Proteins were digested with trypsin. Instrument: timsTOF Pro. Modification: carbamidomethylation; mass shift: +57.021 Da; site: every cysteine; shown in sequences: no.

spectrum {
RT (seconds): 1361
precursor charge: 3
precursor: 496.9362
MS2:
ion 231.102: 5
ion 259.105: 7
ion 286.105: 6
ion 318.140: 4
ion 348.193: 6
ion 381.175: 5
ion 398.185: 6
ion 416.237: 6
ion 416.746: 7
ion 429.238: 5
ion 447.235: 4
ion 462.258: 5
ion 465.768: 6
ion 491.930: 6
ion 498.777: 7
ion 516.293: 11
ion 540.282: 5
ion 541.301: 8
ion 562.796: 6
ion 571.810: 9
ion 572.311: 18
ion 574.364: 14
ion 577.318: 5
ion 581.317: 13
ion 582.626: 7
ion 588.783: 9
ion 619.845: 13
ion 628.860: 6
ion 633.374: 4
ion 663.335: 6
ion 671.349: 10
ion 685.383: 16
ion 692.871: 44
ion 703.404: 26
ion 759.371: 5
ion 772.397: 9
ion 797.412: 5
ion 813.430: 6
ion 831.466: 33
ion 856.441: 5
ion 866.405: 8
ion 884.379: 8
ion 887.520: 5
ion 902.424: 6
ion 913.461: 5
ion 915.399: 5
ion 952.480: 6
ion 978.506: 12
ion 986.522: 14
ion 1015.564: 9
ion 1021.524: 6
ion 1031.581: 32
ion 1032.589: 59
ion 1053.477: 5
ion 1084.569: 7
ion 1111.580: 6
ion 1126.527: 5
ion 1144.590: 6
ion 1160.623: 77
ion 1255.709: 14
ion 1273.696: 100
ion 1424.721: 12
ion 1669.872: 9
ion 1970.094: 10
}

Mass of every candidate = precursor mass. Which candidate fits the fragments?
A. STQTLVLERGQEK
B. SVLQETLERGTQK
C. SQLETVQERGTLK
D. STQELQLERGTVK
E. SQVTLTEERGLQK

C fits best.

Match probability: 0.99
Peak labels:
y7++	416.24
y8++	465.77
y9++	516.29
y10-H2O++	571.81
y10-NH3++	572.31
y5	574.36
b12-NH3++	663.34
y12-NH3++	692.87
y6	703.40
y7	831.47
y9	1031.58
y10	1160.62
y11-H2O	1255.71
y11	1273.70